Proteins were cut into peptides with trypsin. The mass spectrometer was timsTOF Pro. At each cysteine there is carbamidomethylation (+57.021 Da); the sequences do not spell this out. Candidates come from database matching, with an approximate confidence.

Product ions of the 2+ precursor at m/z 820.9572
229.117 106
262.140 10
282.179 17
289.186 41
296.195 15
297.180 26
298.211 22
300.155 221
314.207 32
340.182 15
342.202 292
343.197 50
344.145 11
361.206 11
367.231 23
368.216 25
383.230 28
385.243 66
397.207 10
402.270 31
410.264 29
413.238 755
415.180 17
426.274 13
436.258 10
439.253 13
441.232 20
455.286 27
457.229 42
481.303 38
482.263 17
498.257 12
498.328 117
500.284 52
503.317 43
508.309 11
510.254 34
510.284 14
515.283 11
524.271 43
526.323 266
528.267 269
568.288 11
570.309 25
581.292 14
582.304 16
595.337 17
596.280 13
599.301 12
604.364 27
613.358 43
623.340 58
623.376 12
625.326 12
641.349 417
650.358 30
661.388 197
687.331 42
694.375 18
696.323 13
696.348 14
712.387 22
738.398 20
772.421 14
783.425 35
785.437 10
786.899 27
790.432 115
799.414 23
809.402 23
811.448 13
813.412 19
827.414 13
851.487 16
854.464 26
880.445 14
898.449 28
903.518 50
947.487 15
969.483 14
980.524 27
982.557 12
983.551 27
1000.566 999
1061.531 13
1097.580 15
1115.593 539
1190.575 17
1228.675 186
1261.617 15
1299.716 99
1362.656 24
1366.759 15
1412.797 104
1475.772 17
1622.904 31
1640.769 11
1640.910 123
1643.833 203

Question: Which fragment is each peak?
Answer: y10 1000.566; b4 413.238; y11 1115.593; b6 641.349; b3 342.202; b5 526.323; internal DIA 300.155; y7 661.388; y12 1228.675; parent 1640.910; a5 498.328; y8 790.432; b2 229.117; y14 1412.797; y13 1299.716; y4-17 385.243; b6-18 623.340; y9 903.518; y5 503.317; a6 613.358; y3 289.186; a3 314.207; y4 402.270; y13^2 650.358; y6 604.364; b9 980.524; internal IAL 298.211; b7 738.398; b8 851.487; y11-18 1097.580; y8-18 772.421; internal LDPL 439.253; y10-18 982.557; internal PLEGT 498.257; internal PLEGTT 599.301; b5-18 508.309; internal ALDP 397.207

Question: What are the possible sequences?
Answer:
  IDIALDPLEGTTLAAK, 99%

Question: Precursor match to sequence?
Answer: Calculation gives m/z 820.9589, hence an error of -2.1 ppm.